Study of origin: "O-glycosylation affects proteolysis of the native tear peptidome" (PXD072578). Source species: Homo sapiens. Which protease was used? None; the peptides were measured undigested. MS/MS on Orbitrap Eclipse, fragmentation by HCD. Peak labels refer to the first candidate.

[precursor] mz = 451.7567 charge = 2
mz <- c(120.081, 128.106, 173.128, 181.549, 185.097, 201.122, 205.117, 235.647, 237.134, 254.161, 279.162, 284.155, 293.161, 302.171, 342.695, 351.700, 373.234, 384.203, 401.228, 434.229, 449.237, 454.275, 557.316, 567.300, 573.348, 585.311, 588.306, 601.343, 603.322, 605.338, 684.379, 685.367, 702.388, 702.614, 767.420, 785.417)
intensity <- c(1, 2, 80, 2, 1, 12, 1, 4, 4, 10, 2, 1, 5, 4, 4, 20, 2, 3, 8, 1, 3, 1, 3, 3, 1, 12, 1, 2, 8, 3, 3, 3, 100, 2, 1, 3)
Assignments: 205.117 -> y2 +SV, 302.171 -> y3 +P, 449.237 -> y4 +F, 605.338 -> y5 +R, 702.388 -> y6 +P, 351.700 -> y6^2, 201.122 -> b2 +SL, 454.275 -> b4 +PR, 601.343 -> b5 +F, 588.306 -> y5-NH3, 684.379 -> y6-H2O, 685.367 -> y6-NH3, 342.695 -> y6-H2O^2, 767.420 -> b7-H2O, 173.128 -> a2, 573.348 -> a5, 254.161 -> int(PR), 401.228 -> int(PRF), 585.311 -> int(PRFPS), 120.081 -> immonium F
Match: SLPRFPSV (prob. 0.99)
PTMs: none; Explained intensity: 86%; Cleavages seen: 5 of 7; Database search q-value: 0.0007; Protein match: Proline-rich protein 4 (PRR4, Q16378); Protein positions: 103-110; Precursor neutral mass: 901.499 Da; Order not shown by the fragments: S1-L2, S7-V8